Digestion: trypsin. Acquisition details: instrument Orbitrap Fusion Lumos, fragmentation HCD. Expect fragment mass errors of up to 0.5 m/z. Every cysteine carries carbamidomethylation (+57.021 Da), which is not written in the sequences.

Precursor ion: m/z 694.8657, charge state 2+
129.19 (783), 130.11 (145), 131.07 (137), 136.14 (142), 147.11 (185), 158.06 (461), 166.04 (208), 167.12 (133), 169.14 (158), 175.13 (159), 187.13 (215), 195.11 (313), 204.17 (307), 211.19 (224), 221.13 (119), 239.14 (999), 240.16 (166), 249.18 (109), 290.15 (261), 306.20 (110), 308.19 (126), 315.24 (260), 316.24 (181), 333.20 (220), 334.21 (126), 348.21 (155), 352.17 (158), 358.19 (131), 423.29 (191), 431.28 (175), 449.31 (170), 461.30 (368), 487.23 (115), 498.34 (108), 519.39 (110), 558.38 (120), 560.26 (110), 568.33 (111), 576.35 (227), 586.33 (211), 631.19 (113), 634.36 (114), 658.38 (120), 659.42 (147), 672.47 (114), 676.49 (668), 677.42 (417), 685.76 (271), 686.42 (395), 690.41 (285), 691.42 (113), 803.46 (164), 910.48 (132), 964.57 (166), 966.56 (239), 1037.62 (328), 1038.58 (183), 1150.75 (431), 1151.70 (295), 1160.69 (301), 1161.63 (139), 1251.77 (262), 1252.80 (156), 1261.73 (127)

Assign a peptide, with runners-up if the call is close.
- HTLAYINDKEGK (99%)

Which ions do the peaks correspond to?
y1 = 147.11; y2 = 204.17; y3 = 333.20; y4 = 461.30; y5 = 576.35; y6 = 690.41; y7 = 803.46; y8 = 966.56; y9 = 1037.62; y9 2+ = 519.39; y10 = 1150.75; y11 = 1251.77; b2 = 239.14; b3 = 352.17; b4 = 423.29; b5 = 586.33; y1-H2O = 129.19; y2-NH3 = 187.13; y3-H2O = 315.24; b2-H2O = 221.13; b5-H2O = 568.33; b8-H2O = 910.48; a2 = 211.19; a5 = 558.38; precursor-H2O 2+ = 685.76; imm Y = 136.14; y6 iso1 = 691.42; y10 iso1 = 1151.70; y11 iso1 = 1252.80

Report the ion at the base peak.
m/z 239.14 is due to b2, that is, the first 2 residues (HT), charge 1+.

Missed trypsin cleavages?
1, namely after K9.

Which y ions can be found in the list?
y1, y2, y3, y4, y5, y6, y7, y8, y9, y10 and y11.